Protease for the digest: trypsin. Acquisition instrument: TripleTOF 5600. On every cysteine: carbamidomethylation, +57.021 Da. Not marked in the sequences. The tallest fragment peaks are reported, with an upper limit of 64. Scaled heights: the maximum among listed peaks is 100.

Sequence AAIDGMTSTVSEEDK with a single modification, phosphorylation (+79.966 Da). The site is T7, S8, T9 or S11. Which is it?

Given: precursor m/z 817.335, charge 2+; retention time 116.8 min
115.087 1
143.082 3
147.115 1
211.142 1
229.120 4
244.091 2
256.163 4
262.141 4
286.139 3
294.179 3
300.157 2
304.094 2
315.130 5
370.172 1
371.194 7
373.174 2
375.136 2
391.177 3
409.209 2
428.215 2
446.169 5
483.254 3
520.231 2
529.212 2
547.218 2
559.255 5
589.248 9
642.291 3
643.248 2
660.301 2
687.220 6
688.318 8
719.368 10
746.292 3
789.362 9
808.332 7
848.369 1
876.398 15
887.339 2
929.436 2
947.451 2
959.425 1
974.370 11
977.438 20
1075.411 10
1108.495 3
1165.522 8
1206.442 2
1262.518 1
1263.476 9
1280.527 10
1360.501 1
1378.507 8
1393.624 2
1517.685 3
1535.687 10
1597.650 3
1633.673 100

The ion evidence from y5+ at 687.220, b9+ at 848.369 and b10+ at 947.451 matches a modified S11 and not a modification on T9. The modification must be on S11, not on S8, to fit y5+ at 687.220, y7+ at 887.339 and b10+ at 947.451. ion(s): b7+ at 660.301, y5+ at 687.220 and y8+ at 974.370 | fits: S11 | does not fit: T7. The site of modification is S11; the peptide is AAIDGMTSTVS(+79.97)EEDK.

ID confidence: 0.99
Labelled peaks: 115.087 is a2+, 143.082 is b2+, 147.115 is y1+, 229.120 is internal ID, 256.163 is b3+, 262.141 is y2+, 286.139 is internal IDG, 300.157 is internal AID, 304.094 is internal DGM, 371.194 is b4+, 373.174 is y3-H2O+, 391.177 is y3+, 428.215 is b5+, 520.231 is y4+, 529.212 is y9-H2O++, 559.255 is b6+, 589.248 is y5-H3PO4+, 642.291 is b7-H2O+, 660.301 is b7+, 687.220 is y5+, 688.318 is y6-H3PO4+, 746.292 is y13++, 789.362 is y7-H3PO4+, 808.332 is prec-H2O++, 848.369 is b9+, 876.398 is y8-H3PO4+, 887.339 is y7+, 929.436 is b10-H2O+, 947.451 is b10+, 974.370 is y8+, 977.438 is y9-H3PO4+, 1075.411 is y9+, 1108.495 is y10-H3PO4+, 1165.522 is y11-H3PO4+, 1206.442 is y10+, 1263.476 is y11+, 1280.527 is y12-H3PO4+, 1360.501 is y12-H2O+, 1378.507 is y12+, 1393.624 is y13-H3PO4+, 1633.673 is prec+